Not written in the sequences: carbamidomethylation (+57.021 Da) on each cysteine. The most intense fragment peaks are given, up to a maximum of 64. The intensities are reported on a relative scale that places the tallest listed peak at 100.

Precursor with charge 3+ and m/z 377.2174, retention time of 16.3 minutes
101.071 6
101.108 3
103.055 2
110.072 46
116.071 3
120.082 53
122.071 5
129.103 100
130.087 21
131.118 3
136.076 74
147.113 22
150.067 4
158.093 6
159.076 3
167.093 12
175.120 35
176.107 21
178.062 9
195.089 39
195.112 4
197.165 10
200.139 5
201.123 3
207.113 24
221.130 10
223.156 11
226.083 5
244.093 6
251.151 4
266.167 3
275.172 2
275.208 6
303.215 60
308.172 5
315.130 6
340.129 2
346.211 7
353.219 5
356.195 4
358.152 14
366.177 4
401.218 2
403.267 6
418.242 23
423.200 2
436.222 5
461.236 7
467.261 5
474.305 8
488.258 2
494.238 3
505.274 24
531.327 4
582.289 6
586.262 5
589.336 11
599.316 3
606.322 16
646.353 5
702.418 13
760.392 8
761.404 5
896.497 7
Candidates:
1) KIQNDLDKR (0.99)
PTMs: none | Protein match: Lon protease (lon, A0A0B7GSF2) | Position in protein: 267-275 | Observed mass: 1128.630 Da
Peak identities:
175.120 → y1
303.215 → y2
418.242 → y3
531.327 → y4
266.167 → y4²⁺
646.353 → y5
760.392 → y6
599.316 → b5
158.093 → y1-NH3
401.218 → y3-NH3
436.222 → y7-NH3²⁺
353.219 → b3-NH3
467.261 → b4-NH3
582.289 → b5-NH3
101.108 → a1
356.195 → int IQN
101.071 → immonium Q
Probable co-eluting peptide: AYGHIDAGAKK [z=3] - y1 147.113, y2 275.208, y4 403.267, y5 474.305, y6 589.336, y7 702.418, y9 896.497

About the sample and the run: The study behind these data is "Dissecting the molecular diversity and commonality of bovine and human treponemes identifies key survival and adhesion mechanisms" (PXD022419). Recorded for this sample: material: cell pellet. Digestion was done with trypsin. The mass spectrometer used for acquisition was Q Exactive.